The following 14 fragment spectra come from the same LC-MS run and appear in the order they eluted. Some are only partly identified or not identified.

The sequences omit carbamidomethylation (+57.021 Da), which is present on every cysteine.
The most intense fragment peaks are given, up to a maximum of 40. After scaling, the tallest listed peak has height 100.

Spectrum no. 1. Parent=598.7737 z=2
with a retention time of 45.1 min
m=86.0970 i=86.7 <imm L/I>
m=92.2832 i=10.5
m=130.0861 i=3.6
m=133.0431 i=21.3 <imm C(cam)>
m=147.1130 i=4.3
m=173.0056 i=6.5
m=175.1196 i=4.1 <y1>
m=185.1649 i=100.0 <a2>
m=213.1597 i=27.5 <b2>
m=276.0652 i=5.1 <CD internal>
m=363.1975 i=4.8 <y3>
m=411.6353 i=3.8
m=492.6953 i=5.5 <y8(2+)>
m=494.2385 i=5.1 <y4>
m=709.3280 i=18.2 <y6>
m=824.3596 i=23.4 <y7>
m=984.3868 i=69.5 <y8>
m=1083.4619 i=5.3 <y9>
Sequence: IVCDNTMTSR (99%)

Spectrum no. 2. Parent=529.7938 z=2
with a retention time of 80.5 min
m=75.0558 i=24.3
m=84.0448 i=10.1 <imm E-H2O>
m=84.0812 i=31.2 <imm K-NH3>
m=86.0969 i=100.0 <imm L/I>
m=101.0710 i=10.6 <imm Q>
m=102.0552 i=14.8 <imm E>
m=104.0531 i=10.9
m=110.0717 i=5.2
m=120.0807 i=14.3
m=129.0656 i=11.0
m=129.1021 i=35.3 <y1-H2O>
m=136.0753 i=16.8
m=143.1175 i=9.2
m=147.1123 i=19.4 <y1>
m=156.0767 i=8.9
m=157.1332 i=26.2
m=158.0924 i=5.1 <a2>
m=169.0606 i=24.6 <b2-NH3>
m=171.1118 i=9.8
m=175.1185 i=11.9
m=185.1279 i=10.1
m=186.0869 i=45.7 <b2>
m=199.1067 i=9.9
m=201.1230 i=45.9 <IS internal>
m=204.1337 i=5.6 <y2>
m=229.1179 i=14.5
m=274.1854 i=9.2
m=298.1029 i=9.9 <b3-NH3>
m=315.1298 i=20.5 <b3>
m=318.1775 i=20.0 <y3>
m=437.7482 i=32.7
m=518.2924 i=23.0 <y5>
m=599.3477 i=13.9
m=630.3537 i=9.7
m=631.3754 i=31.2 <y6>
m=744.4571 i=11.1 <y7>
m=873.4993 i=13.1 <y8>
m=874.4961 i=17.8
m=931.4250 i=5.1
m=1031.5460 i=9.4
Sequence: GQEIISINGK (99%)

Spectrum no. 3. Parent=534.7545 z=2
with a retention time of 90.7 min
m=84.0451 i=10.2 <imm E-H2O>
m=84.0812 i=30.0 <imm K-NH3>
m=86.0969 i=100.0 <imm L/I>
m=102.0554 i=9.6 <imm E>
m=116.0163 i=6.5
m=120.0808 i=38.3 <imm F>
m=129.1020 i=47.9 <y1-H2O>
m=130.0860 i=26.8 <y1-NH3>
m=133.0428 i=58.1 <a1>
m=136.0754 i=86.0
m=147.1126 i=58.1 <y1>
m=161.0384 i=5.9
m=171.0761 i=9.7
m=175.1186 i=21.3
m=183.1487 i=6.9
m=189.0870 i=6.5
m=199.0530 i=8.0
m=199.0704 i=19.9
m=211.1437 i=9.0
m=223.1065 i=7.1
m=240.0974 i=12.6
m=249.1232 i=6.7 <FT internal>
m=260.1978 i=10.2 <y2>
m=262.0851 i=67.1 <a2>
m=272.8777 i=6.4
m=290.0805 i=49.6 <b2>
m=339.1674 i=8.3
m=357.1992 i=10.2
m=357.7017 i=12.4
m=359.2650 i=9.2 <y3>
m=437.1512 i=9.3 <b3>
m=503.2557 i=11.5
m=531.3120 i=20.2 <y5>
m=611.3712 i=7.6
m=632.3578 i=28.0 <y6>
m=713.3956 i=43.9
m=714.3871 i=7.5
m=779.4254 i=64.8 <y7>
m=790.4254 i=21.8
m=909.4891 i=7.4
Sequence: CEFTGDVLK (99%)

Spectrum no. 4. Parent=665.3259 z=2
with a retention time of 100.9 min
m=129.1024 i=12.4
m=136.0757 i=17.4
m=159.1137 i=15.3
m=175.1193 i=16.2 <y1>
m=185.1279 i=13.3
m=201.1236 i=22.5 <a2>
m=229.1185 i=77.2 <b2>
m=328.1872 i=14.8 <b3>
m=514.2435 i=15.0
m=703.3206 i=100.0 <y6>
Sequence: DLVEGIPEACAR (90%)

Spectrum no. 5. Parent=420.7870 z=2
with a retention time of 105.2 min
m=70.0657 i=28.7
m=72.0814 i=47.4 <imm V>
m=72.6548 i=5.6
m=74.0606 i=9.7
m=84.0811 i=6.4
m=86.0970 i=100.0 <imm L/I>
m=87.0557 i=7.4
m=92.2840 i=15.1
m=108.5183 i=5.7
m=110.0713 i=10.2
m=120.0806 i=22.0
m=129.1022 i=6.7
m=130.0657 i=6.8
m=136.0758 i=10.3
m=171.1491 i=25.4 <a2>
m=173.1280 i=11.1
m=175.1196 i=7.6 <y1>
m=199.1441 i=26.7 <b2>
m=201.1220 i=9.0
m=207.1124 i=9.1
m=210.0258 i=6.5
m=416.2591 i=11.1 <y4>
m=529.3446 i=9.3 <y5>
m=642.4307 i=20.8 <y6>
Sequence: VVIILAGR (98%)

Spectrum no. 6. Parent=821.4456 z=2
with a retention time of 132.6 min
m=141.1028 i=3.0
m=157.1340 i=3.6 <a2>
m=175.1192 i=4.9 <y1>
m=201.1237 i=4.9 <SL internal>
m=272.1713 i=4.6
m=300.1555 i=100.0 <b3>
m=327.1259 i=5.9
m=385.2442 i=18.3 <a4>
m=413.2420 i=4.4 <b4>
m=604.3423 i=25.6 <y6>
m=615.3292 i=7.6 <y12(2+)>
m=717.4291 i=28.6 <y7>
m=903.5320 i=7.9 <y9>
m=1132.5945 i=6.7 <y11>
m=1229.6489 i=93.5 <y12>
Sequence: IADLPDNSVIGTASLR (90%)

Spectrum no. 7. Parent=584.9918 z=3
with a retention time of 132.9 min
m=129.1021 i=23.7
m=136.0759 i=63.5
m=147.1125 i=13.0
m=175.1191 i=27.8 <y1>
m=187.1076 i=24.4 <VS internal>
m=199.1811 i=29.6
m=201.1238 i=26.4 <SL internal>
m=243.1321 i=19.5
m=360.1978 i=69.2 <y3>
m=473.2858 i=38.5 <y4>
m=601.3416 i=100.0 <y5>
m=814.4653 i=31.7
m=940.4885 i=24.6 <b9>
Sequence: NKPLGEDVSLVQLANR (90%)

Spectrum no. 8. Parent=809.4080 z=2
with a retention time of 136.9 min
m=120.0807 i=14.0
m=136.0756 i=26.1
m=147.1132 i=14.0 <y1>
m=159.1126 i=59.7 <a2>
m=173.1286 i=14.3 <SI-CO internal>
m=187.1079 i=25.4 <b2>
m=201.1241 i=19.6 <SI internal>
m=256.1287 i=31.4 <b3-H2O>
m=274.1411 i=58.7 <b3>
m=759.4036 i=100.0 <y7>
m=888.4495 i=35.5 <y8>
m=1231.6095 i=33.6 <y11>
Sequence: SVSIDEVEPAAEIMK (90%)

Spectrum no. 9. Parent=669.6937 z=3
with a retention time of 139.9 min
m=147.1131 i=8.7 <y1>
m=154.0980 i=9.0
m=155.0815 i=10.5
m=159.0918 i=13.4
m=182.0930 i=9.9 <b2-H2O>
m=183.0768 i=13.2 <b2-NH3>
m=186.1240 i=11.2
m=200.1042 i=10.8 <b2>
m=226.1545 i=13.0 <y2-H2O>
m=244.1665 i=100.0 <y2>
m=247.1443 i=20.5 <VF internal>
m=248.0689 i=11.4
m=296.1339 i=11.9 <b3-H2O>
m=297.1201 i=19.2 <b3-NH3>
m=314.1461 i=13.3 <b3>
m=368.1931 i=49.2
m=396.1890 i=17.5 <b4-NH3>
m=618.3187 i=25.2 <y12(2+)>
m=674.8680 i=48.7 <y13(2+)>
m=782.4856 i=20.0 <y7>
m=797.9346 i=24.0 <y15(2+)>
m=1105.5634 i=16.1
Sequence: QANVFVIGSGDHPQVTLPK (90%)

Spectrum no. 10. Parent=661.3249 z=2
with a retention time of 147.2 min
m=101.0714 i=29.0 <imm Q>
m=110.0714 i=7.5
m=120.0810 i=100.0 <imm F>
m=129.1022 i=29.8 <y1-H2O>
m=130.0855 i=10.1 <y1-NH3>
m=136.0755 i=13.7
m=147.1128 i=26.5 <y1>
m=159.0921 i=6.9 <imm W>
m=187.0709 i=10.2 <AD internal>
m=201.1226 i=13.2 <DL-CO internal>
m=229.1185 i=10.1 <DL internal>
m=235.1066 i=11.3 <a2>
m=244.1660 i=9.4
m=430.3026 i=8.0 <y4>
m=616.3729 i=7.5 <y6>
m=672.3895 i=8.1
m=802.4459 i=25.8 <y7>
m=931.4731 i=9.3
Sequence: FDQEWADLGIK (99%)

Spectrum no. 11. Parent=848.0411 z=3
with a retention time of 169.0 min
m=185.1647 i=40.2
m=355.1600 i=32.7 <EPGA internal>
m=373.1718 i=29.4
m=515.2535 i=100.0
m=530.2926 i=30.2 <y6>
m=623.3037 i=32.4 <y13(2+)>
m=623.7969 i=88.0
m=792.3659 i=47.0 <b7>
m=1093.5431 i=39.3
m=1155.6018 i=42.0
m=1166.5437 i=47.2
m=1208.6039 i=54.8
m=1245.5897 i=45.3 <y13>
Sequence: GICSNFLCDTEPGAEVMMTGPAGK (60%)

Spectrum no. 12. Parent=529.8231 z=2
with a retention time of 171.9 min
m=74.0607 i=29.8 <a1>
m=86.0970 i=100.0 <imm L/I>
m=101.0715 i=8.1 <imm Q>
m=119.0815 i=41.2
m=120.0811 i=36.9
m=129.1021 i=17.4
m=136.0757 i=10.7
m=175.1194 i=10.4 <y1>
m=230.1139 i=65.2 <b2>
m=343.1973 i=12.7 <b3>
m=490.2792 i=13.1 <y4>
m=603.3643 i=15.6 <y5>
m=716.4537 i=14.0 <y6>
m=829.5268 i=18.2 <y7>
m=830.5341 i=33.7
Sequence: TQLLLAMIR (99%)

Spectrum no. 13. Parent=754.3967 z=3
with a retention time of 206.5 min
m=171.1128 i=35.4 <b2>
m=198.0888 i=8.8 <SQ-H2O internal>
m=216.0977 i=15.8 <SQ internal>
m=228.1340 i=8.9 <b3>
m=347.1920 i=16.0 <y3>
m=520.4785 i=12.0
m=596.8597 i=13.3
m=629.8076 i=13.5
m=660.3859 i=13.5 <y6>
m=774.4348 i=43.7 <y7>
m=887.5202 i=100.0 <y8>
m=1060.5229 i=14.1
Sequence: AVGSSQNVSMVNTVLNTIVAEK (90%)

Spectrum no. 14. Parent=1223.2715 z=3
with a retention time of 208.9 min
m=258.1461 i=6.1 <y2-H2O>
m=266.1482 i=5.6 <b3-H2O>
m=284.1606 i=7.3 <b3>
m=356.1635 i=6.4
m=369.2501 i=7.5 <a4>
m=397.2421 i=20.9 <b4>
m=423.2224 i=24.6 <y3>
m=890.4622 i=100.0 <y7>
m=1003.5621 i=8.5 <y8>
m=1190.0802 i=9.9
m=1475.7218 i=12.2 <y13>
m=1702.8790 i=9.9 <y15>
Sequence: VPSIPWSGSFGGPDDGPLQANLNAEGTIPQEIFEK (60%)

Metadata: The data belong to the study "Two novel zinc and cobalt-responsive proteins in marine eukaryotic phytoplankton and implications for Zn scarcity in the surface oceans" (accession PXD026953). Recorded for this sample: organism: Thalassiosira pseudonana; strain: CCMP1335; material: whole cells; treatment: zinc added (no cobalt); time: log phase; medium: EDTA-buffered trace metal seawater medium. Peptides were produced with trypsin as the protease. Source instrument: Q Exactive.